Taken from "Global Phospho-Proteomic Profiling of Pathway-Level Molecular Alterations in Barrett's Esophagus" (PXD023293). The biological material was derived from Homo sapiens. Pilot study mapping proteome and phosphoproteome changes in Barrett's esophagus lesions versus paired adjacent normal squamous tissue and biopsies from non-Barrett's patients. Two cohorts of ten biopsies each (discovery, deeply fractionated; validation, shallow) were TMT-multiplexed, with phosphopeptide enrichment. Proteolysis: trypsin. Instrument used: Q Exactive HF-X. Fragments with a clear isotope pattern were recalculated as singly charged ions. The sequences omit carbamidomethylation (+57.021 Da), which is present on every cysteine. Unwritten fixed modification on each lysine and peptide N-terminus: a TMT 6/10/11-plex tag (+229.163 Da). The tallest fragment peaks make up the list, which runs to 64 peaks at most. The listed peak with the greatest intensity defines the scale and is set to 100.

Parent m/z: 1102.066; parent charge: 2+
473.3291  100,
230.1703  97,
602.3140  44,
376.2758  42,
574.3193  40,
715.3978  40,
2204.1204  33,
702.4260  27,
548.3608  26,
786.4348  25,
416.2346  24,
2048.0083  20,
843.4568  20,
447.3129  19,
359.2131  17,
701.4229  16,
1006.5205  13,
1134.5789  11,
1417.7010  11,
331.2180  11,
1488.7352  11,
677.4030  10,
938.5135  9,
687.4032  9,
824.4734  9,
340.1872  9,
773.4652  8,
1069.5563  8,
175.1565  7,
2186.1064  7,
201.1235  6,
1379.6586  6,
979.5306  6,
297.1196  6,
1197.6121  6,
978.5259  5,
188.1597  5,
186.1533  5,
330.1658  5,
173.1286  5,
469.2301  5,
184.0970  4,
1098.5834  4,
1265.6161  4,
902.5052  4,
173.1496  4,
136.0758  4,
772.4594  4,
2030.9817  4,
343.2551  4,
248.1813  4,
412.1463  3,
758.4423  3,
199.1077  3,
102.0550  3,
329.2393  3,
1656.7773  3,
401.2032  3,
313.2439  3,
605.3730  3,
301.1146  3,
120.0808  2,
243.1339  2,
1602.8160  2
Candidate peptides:
1) EGWLAGYQMNFETAK, 99%
Modified residues: only the fixed ones; Chemical formula: C95[13C]8H153N21[15N]2O28S; Calculated monoisotopic mass: 2202.1185 Da; Cleavages seen: 14 of 14; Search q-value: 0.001; Protein match: Non-selective voltage-gated ion channel VDAC1 (VDAC1, P21796); Organism: Homo sapiens; Measured neutral mass: 2202.117 Da; Residues the ladder does not order: none
Fragment assignments: intact tag 230.17 | b(3) 602.31 | y(1) 376.28 | a(3) 574.32 | b(4) 715.40 | y(3) 548.36 | b(5) 786.43 | b(2) 416.23 | b(6) 843.46 | y(2) 447.31 | b(1) 359.21 | b(7) 1006.52 | b(8) 1134.58 | y(10) 1417.70 | a(1) 331.22 | y(11) 1488.74 | y(4) 677.40 | y(6) 938.51 | a(4) 687.40 | y(5) 824.47 | y(7) 1069.56 | b(10) 1379.66 | a(7) 13C 979.53 | y(8) 1197.61 | a(7) 978.53 | b(9) 1265.62 | Imm-Y 136.08 | a(5) 758.44 | Imm-E 102.06 | Imm-F 120.08